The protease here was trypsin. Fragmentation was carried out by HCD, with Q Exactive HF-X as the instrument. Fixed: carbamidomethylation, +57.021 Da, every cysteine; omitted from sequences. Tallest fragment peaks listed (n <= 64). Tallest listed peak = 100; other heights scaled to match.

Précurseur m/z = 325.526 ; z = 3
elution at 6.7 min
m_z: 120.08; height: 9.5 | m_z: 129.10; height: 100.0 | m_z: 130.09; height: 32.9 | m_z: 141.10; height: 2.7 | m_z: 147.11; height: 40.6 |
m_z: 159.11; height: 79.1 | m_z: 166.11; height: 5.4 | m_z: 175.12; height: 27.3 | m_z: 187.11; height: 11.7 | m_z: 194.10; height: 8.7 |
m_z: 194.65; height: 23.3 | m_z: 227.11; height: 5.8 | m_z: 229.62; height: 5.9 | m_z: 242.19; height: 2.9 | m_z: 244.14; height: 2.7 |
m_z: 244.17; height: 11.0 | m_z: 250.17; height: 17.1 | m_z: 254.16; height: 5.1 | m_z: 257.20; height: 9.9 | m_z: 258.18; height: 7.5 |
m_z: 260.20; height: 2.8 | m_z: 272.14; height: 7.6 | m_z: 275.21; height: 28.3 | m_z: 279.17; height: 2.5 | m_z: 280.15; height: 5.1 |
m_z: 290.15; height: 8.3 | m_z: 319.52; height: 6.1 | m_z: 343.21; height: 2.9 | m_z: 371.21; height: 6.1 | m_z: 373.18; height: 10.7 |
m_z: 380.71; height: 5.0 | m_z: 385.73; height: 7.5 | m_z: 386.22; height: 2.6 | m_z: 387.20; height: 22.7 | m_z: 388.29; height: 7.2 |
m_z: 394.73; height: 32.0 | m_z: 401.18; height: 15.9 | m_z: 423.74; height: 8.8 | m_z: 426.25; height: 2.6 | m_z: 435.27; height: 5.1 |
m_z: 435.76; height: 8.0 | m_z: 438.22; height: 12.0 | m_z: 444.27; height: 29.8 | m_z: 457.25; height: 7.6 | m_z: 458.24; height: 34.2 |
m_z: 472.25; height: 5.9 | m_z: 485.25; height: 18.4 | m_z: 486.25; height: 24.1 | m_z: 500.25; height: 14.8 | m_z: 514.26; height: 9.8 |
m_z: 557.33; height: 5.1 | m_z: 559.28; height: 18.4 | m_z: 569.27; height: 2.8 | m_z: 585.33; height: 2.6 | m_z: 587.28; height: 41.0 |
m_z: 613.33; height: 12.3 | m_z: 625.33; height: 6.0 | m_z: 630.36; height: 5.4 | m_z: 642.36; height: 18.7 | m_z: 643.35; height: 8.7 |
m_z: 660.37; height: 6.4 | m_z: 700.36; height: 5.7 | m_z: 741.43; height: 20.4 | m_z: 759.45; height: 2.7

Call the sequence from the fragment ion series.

The neutral mass is 973.556 Da for the 3+ precursor at m/z 325.526.

y ions read from the C-terminal end; the starting point is water plus a proton (19.018):
y1 147.11: +128.09 = K
y2 275.21: +128.10 = K
y3 388.29: +113.08 = L/I
MH+ - last y ion: 586.27 = an open gap

b ions read from the N-terminal end; the starting point is a proton (1.007):
b2 187.11: +186.10 = maybe S + V; order not shown
b3 343.21: +156.10 = R
b4 458.24: +115.03 = D
b5 587.28: +129.04 = E
b6 700.36: +113.08 = L/I
How far from the last b ion to MH+ minus water? 256.19 = a mass that would fit K + K

Putting the steps together: {186.10}RDELKK. This is not a full sequence. Leu and Ile weigh the same, so both are written L.

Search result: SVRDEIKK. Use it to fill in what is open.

The gap of 186.10 is SV, calculated 186.100.
Calculated mass 973.556 Da; observed 973.556 Da.

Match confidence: confident, 99%
Ion assignments:
  129.10 y1-18
  130.09 y1-17
  147.11 y1
  159.11 a2
  187.11 b2
  194.65 y3^2
  229.62 b4^2
  242.19 IK internal
  244.14 RD-28 internal
  250.17 y4-18^2
  257.20 y2-18
  258.18 y2-17
  272.14 RD internal
  275.21 y2
  319.52 p-18^3
  343.21 b3
  371.21 VRD internal
  385.73 y6-18^2
  388.29 y3
  394.73 y6^2
  401.18 RDE internal
  435.27 y7-18^2
  444.27 y7^2
  458.24 b4
  500.25 VRDE internal
  514.26 RDEI internal
  559.28 a5
  569.27 b5-18
  587.28 b5
  700.36 b6